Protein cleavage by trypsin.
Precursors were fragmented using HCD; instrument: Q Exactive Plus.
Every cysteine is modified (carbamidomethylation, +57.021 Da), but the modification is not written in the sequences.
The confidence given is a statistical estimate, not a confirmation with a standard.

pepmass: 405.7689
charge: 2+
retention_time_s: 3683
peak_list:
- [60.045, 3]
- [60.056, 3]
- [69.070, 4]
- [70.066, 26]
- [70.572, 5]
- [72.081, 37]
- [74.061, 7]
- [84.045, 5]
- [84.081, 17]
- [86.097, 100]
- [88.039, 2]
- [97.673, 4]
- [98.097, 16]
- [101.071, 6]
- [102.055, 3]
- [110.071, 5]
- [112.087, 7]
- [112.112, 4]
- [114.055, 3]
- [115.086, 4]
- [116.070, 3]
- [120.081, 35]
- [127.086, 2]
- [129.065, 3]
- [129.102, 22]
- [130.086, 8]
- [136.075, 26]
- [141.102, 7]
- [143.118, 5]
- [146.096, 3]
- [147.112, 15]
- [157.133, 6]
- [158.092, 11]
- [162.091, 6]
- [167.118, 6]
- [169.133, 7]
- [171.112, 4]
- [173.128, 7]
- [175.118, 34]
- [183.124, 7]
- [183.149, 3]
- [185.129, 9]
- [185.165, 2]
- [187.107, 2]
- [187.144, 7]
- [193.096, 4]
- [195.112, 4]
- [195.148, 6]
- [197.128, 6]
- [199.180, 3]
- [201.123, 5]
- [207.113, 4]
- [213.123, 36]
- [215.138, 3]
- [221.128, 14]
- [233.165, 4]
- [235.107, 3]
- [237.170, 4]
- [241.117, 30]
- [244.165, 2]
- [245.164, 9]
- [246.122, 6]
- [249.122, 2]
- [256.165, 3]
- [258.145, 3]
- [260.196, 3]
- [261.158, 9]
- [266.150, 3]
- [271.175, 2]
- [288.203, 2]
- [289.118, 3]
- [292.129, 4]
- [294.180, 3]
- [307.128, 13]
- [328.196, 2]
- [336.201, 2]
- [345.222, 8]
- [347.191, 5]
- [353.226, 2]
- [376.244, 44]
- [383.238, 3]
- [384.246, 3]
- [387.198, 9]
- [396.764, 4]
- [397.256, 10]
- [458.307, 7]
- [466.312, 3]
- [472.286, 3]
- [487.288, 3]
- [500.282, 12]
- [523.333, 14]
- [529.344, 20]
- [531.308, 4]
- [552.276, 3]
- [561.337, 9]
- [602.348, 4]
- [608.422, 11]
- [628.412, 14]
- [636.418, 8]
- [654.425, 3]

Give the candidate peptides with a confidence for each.
(+26.02)-RVALGIR
Estimated probability: 0.85

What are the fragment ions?
175.12,y1
288.20,y2
345.22,y3
458.31,y4
529.34,y5
628.41,y6
183.12,b1
353.23,b3
466.31,b4
523.33,b5
636.42,b6
158.09,y1-NH3
271.18,y2-NH3
328.20,y3-NH3
336.20,b3-NH3
608.42,a6
396.76,precursor-H2O^2+
397.26,precursor-NH3^2+
72.08,Imm-V
86.10,Imm-L/I
112.09,Imm-R-NH3